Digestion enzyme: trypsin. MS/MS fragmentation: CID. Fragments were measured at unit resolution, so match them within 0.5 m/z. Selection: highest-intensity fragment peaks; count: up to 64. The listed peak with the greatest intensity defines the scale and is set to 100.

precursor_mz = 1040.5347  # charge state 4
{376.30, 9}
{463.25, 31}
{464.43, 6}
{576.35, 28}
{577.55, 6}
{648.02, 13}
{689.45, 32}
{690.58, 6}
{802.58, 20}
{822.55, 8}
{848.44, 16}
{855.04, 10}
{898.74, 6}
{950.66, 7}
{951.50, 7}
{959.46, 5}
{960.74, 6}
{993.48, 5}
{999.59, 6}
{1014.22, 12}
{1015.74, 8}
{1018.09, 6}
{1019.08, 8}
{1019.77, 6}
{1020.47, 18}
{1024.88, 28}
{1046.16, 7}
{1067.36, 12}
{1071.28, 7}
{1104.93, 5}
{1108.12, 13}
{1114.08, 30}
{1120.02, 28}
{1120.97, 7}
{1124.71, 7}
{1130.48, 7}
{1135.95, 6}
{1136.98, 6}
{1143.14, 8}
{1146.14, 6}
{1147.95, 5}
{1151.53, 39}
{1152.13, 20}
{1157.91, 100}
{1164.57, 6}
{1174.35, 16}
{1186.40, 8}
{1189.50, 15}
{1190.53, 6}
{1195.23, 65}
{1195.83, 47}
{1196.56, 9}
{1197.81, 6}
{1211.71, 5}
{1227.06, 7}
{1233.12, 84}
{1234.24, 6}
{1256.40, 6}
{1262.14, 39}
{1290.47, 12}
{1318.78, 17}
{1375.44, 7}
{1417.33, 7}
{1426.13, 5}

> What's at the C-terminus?
That is lysine (K).

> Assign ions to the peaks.
376.30 [y(1)], 463.25 [y(2)], 464.43 [y(2) isotope], 576.35 [y(3)], 577.55 [y(3) isotope], 648.02 [b(7) 2+], 689.45 [y(4)], 690.58 [y(4) isotope], 802.58 [y(5)], 848.44 [b(10) 2+], 959.46 [y(18) 2+], 960.74 [y(7)], 1067.36 [b(26) 3+], 1157.91 [b(29) 3+], 1164.57 [y(9)], 1195.23 [b(30) 3+ or y(22)-H2O 2+], 1233.12 [y(23) 2+ or b(31) 3+], 1262.14 [b(32) 3+], 1290.47 [b(18) 2+], 1318.78 [b(19) 2+], 1426.13 [b(22) 2+]

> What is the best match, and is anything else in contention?
* (tmt)-K(tmt)ESESC(cam)DC(cam)LQGFQLTHSLGGGTGSGM(ox)GTLLISK(tmt) | almost certain

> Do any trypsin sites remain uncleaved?
Yes, 1: after K1.